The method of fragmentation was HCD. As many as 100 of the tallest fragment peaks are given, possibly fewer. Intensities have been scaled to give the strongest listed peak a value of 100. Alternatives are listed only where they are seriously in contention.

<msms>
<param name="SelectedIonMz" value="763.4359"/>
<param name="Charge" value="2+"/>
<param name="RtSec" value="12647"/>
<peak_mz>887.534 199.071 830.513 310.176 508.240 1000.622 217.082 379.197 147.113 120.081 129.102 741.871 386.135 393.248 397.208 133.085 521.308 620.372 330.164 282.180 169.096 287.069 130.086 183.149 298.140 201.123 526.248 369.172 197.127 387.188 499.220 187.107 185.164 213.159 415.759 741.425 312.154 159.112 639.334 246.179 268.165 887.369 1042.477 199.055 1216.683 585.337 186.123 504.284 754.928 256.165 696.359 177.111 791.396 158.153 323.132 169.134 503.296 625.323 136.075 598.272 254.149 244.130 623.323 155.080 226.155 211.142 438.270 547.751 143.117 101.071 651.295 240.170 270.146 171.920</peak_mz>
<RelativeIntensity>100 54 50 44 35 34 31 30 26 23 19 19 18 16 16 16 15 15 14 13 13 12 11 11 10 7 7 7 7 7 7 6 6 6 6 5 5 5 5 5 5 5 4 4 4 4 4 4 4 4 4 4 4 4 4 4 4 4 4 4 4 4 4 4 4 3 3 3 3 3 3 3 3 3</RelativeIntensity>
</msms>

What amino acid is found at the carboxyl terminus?
Lysine, K.

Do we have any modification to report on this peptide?
Reportable modification: yes; cyclisation to pyroglutamate on the N-terminus.

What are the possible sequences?
[Gln->pyro-Glu]-QVVSELGPIVQFVK (0.99)

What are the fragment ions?
147.113 (y1 +K), 246.179 (y2 +V), 393.248 (y3 +F), 521.308 (y4 +Q), 620.372 (y5 +V), 830.513 (y7 +PI), 415.759 (y7^2+), 887.534 (y8 +G), 1000.622 (y9 +L), 1216.683 (y11 +SE), 310.176 (b3 +[Gln->pyro-Glu]-QVV), 397.208 (b4 +S), 526.248 (b5 +E), 639.334 (b6 +L), 696.359 (b7 +G), 129.102 (y1-H2O), 130.086 (y1-NH3), 503.296 (y4-H2O), 504.284 (y4-NH3), 379.197 (b4-H2O), 508.240 (b5-H2O), 282.180 (a3), 754.928 (precursor-NH3^2+), 155.080 (internal GP), 159.112 (internal VS-CO), 169.096 (internal VS-H2O), 183.149 (internal PI-CO), 185.164 (internal IV-CO), 187.107 (internal VS), 199.071 (internal SE-H2O), 211.142 (internal PI), 213.159 (internal IV), 217.082 (internal SE), 268.165 (internal LGP), 312.154 (internal SEL-H2O), 330.164 (internal SEL), 387.188 (internal SELG), 438.270 (internal PIVQ), 585.337 (internal PIVQF), 101.071 (immonium Q), 120.081 (immonium F)

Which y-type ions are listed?
y1, y2, y3, y4, y5, y7, y8, y9 and y11.

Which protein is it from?
Metaxin-2 (MTX2, O75431), residues 80 to 93.